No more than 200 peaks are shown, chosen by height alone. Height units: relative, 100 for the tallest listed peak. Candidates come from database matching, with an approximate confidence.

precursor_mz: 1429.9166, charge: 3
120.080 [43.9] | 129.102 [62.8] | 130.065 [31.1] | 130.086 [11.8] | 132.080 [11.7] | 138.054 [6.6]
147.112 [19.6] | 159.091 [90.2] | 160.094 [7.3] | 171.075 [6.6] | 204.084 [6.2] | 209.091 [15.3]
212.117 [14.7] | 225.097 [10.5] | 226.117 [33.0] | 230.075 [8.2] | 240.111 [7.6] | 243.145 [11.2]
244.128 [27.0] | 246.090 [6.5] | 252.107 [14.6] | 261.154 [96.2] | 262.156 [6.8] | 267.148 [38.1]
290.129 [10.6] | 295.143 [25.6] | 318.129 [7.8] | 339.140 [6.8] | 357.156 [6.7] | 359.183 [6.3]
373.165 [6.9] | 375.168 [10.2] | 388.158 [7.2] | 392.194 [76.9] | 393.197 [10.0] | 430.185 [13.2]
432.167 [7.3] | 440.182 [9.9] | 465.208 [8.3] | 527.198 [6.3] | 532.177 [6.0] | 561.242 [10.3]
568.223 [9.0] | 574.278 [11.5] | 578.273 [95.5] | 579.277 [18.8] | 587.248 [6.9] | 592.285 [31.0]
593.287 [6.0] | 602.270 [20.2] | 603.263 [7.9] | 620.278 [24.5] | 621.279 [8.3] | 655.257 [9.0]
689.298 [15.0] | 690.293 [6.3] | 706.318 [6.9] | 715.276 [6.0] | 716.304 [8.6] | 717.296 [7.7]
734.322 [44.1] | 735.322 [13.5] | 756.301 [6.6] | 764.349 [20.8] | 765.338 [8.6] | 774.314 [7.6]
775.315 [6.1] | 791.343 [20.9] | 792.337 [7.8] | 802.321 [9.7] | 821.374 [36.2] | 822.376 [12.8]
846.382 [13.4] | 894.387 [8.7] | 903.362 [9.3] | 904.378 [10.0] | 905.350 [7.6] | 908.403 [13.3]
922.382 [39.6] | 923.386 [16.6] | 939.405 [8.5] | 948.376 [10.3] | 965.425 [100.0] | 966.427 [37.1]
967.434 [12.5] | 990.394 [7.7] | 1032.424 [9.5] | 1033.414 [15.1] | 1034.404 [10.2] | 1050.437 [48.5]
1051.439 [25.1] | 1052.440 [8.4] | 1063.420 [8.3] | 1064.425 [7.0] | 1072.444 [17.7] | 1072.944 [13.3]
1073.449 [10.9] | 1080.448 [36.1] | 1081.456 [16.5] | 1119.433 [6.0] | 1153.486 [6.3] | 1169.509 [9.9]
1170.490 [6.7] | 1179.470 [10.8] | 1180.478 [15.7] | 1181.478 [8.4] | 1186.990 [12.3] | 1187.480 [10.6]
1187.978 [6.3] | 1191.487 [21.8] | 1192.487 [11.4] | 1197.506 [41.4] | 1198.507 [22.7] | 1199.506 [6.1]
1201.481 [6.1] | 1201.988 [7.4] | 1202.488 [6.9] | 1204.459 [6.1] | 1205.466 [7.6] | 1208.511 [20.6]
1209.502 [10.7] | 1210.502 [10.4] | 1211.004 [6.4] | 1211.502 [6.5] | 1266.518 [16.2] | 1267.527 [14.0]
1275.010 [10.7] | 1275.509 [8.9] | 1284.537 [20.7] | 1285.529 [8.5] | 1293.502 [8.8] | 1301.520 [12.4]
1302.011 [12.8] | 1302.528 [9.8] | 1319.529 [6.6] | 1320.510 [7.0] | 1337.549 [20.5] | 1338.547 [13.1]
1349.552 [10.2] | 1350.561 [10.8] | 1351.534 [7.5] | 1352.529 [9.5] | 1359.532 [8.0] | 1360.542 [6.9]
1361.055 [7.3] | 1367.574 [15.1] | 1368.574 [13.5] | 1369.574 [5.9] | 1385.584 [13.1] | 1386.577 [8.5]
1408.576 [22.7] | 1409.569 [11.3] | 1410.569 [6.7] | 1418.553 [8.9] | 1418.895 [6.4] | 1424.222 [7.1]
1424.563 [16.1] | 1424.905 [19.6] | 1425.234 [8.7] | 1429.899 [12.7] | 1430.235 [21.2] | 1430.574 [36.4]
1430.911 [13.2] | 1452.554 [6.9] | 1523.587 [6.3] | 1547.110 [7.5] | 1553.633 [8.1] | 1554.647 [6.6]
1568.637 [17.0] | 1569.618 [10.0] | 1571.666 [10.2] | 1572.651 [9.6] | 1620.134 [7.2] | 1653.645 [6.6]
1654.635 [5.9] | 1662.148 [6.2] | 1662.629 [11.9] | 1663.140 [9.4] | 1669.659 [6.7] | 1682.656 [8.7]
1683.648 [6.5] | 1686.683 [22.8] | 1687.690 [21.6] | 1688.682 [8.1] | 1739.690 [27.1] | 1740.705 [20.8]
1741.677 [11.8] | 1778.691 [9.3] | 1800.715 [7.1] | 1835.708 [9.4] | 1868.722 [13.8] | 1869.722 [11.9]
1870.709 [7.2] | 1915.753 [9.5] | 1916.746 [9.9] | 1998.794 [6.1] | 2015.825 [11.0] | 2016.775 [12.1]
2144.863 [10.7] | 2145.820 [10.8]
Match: FFTSHNGMQFSTWDNDNDKFEGNC[Carbamidomethyl]AEQDGSGWWMNK
Estimated confidence: 99%
Modified residues: carbamidomethylation on C24; Molecular formula: C186H251N51O62S3; Calculated monoisotopic mass: 4286.7218 Da; Bonds covered: 29 of 35; Measured neutral mass: 4286.728 Da; Stretches of unproven order: T3-H5, N17-D18, K19-F20, N23-C24
Matched peaks: [(147.112, "y1"), (261.154, "y2"), (392.194, "y3"), (578.273, "y4"), (764.349, "y5"), (821.374, "y6"), (908.403, "y7"), (965.425, "y8"), (1080.448, "y9"), (1208.511, "y10"), (1337.549, "y11"), (1408.576, "y12"), (1682.656, "y14"), (1739.690, "y15"), (1868.722, "y16"), (1072.444, "y18++"), (1186.990, "y20++"), (1301.520, "y22++"), (295.143, "b2"), (620.278, "b5"), (734.322, "b6"), (791.343, "b7"), (922.382, "b8"), (1050.437, "b9"), (1197.506, "b10"), (1284.537, "b11"), (1385.584, "b12"), (1571.666, "b13"), (1686.683, "b14"), (1800.715, "b15"), (1915.753, "b16"), (1275.010, "b21++"), (1662.148, "b28++"), (129.102, "y1-H2O"), (130.086, "y1-NH3"), (243.145, "y2-H2O"), (244.128, "y2-NH3"), (375.168, "y3-NH3"), (561.242, "y4-NH3"), (1063.420, "y9-NH3"), (1191.487, "y10-NH3"), (1319.529, "y11-H2O"), (1320.510, "y11-NH3"), (465.208, "b4-H2O"), (602.270, "b5-H2O"), (716.304, "b6-H2O"), (717.296, "b6-NH3"), (774.314, "b7-NH3"), (904.378, "b8-H2O"), (905.350, "b8-NH3"), (1032.424, "b9-H2O"), (1033.414, "b9-NH3"), (1180.478, "b10-NH3"), (1266.518, "b11-H2O"), (1367.574, "b12-H2O"), (1669.659, "b14-NH3"), (1201.481, "b20-H2O++"), (1351.534, "b23-H2O++"), (1653.645, "b28-NH3++"), (267.148, "a2"), (592.285, "a5"), (894.387, "a8"), (1169.509, "a10"), (1424.222, "precursor-NH3+++"), (1429.899, "precursor+++"), (225.097, "SH internal"), (230.075, "DN internal"), (246.090, "MN internal"), (252.107, "HN internal"), (339.140, "SHN internal"), (373.165, "WW internal"), (388.158, "GSGW internal"), (430.185, "GWW internal"), (432.167, "WMN internal"), (120.080, "Imm-F"), (159.091, "Imm-W"), (160.094, "Imm-W iso1"), (262.156, "y2 iso1"), (393.197, "y3 iso1"), (579.277, "y4 iso1"), (593.287, "a5 iso1"), (621.279, "b5 iso1"), (735.322, "b6 iso1"), (775.315, "b7-NH3 iso1"), (822.376, "y6 iso1"), (923.386, "b8 iso1"), (966.427, "y8 iso1"), (967.434, "y8 iso2"), (1051.439, "b9 iso1"), (1052.440, "b9 iso2"), (1064.425, "y9-NH3 iso1"), (1072.944, "y18++ iso1"), (1073.449, "y18++ iso2"), (1081.456, "y9 iso1"), (1181.478, "b10-NH3 iso1"), (1192.487, "y10-NH3 iso1"), (1198.507, "b10 iso1"), (1199.506, "b10 iso2"), (1201.988, "b20-H2O++ iso1"), (1202.488, "b20-H2O++ iso2"), (1267.527, "b11-H2O iso1"), (1275.509, "b21++ iso1"), (1285.529, "b11 iso1"), (1302.011, "y22++ iso1"), (1338.547, "y11 iso1"), (1368.574, "b12-H2O iso1"), (1369.574, "b12-H2O iso2"), (1386.577, "b12 iso1"), (1409.569, "y12 iso1"), (1410.569, "y12 iso2"), (1424.563, "precursor-NH3+++ iso1"), (1424.905, "precursor-NH3+++ iso2"), (1425.234, "precursor-NH3+++ iso3"), (1430.235, "precursor+++ iso1"), (1430.574, "precursor+++ iso2"), (1430.911, "precursor+++ iso3"), (1683.648, "y14 iso1"), (1687.690, "b14 iso1"), (1688.682, "b14 iso2"), (1740.705, "y15 iso1"), (1869.722, "y16 iso1"), (1916.746, "b16 iso1")]

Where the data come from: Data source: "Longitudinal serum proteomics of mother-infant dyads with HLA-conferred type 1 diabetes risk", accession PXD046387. The specimen is from Homo sapiens. Sample conditions: material: cord blood serum; clinical group: HLA-conferred type 1 diabetes risk; time: birth. Cleavage enzyme: trypsin. Tandem mass spectra were obtained on Q Exactive HF by means of HCD fragmentation.